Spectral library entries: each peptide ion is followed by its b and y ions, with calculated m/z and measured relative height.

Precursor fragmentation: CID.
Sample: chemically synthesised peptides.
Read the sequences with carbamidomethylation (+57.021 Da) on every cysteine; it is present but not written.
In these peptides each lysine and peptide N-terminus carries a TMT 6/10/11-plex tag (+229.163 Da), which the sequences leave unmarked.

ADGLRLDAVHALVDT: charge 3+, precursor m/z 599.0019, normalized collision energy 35
416.234,"10" [b2]  485.780,"10" [b7^2+]
521.298,"100" [b8^2+]  570.832,"31" [b9^2+]
639.362,"40" [b10^2+]  655.341,"2" [y6]
674.880,"45" [b11^2+]  690.386,"10" [y13^2+]
731.422,"48" [b12^2+]  780.957,"17" [b13^2+]
838.470,"5" [b14^2+]

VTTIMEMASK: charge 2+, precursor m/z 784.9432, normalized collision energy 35
329.239,"36" [b1]  376.276,"21" [y1]
430.286,"23" [b2]  463.308,"47" [y2]
531.334,"44" [b3]  534.345,"43" [y3]
620.828,"1" [y9^2+]  644.418,"62" [b4]
665.385,"65" [y4]  775.459,"54" [b5]
794.428,"34" [y5]  904.501,"67" [b6]
925.468,"100" [y6]  1035.542,"33" [b7]
1038.552,"35" [y7]  1106.579,"34" [b8]
1139.600,"34" [y8]  1193.611,"17" [b9]
1240.648,"89" [y9]

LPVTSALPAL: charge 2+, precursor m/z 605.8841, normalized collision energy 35
203.139,"1" [y2]  300.192,"69" [y3]
343.254,"1" [b1]  413.276,"4" [y4]
539.375,"4" [b3]  640.423,"1" [b4]
672.393,"1" [y7]  727.455,"1" [b5]
798.492,"10" [b6]  911.576,"100" [b7]

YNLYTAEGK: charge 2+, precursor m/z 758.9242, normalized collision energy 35
376.276,"18" [y1]  393.234,"31" [b1]
433.297,"98" [y2]  505.790,"1" [y7^2+]
507.276,"60" [b2]  562.340,"39" [y3]
620.361,"82" [b3]  633.377,"45" [y4]
734.425,"100" [y5]  783.424,"73" [b4]
884.472,"35" [b5]  897.488,"100" [y6]
955.509,"29" [b6]  1010.572,"32" [y7]
1084.551,"72" [b7]  1124.615,"60" [y8]
1141.573,"11" [b8]